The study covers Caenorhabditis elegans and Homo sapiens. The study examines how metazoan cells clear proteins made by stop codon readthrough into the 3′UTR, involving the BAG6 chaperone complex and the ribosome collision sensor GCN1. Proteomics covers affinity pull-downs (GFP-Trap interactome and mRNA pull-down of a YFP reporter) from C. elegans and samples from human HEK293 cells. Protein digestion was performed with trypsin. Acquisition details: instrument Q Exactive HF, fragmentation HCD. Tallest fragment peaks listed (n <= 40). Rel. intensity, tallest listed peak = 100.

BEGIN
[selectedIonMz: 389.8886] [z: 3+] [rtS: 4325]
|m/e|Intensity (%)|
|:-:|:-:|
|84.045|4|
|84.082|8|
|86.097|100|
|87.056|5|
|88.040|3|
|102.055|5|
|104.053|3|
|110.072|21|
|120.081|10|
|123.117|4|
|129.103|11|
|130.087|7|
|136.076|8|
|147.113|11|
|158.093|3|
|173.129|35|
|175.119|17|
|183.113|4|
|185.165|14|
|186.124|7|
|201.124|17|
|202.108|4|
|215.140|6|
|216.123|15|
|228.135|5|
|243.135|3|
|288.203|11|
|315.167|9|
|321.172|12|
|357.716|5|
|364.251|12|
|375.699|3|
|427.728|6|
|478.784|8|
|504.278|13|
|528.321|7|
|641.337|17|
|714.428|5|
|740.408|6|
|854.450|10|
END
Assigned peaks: 175.119 = y(1)+ | 288.203 = y(2)+ | 504.278 = y(4)+ | 641.337 = y(5)+ | 321.172 = y(5)++ | 740.408 = y(6)+ | 854.450 = y(7)+ | 427.728 = y(7)++ | 201.124 = b(2)+ | 158.093 = y(1)-NH3+ | 183.113 = b(2)-H2O+ | 173.129 = a(2)+ | 215.140 = int EL-CO | 228.135 = int IN | 243.135 = int EL | 315.167 = int SIN | 84.045 = E-H2O immonium | 86.097 = L/I immonium | 87.056 = N immonium | 102.055 = E immonium | 110.072 = H immonium
Peptide matches: {"LSINVHSELR": "99%"}
Elemental formula: C50H86N16O16
Theoretical neutral mass: 1166.6408 Da
Taxon: Caenorhabditis elegans